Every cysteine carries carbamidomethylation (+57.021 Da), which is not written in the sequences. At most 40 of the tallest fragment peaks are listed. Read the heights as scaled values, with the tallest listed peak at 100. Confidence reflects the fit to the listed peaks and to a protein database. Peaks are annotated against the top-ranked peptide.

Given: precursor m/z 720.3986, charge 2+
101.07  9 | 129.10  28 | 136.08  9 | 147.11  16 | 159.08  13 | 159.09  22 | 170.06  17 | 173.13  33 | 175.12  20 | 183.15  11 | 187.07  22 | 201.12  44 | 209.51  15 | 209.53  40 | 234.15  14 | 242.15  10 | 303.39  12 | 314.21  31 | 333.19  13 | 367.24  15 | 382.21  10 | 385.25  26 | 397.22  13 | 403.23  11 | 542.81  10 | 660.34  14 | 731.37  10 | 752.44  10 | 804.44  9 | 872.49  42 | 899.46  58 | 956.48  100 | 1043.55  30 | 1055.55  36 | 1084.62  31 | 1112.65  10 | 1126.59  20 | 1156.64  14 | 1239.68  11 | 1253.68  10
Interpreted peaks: 175.12 (y1), 403.23 (y3), 660.34 (y6), 731.37 (y7), 899.46 (y9), 956.48 (y10), 1055.55 (y11), 1126.59 (y12), 1239.68 (y13), 201.12 (b2), 314.21 (b3), 385.25 (b4), 367.24 (b4-H2O), 173.13 (a2), 159.08 (int AD-CO), 187.07 (int AD), 382.21 (int PAAAA)
Best hit: TVLAVGPAAAADIDR, confident
Modifications: none | Formula: C62H106N18O21 | Monoisotopic mass: 1438.7780 Da | Precursor mass error: +3.2 ppm | Matched intensity: 55% | Bond coverage: 9 of 14 | Source protein: Probable peptidyl-tRNA hydrolase 2 (CG1307, O97067) | Neutral mass: 1438.783 Da

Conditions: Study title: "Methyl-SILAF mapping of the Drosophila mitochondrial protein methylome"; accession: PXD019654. Biological source: Drosophila melanogaster. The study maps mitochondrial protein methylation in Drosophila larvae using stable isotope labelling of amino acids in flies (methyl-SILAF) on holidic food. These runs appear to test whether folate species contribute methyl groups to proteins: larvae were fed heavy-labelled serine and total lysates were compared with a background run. Proteins were subjected to digestion with trypsin. Note that fragmentation was by HCD.